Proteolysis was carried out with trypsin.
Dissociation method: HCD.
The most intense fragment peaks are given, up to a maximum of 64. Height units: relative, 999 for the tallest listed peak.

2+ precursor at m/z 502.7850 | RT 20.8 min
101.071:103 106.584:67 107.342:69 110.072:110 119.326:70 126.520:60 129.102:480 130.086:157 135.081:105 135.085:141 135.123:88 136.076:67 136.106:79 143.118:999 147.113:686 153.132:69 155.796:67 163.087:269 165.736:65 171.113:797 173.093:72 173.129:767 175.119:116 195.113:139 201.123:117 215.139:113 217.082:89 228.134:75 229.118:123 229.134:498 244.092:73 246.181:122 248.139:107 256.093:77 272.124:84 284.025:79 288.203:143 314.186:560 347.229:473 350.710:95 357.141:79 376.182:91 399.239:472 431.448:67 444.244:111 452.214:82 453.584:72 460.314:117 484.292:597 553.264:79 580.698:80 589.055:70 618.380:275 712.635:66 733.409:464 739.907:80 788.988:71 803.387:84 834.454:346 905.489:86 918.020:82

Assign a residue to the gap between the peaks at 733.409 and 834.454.
gap=101.045; residue=threonine (T); residue mass=101.048

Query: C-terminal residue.
That is lysine (K).

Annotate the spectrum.
147.113 [y1 +K]; 246.181 [y2 +V]; 347.229 [y3 +T]; 460.314 [y4 +I]; 618.380 [y6 +GT]; 733.409 [y7 +D]; 834.454 [y8 +T]; 905.489 [y9 +A]; 171.113 [b2 +VA]; 129.102 [y1-H2O]; 130.086 [y1-NH3]; 444.244 [y9-H2O(2+)]; 143.118 [a2]

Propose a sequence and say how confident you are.
VATDGTITVK [0.99]

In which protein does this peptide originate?
Cadherin-1 (Cdh1, P09803), residues 79 to 88.

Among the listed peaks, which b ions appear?
b2.

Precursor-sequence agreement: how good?
m/z (calc) = 502.7848; error = +0.5 ppm.

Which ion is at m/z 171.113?
Ion: b2. m/z: 171.113. Corresponds to the first 2 residues (VA), charge 1+.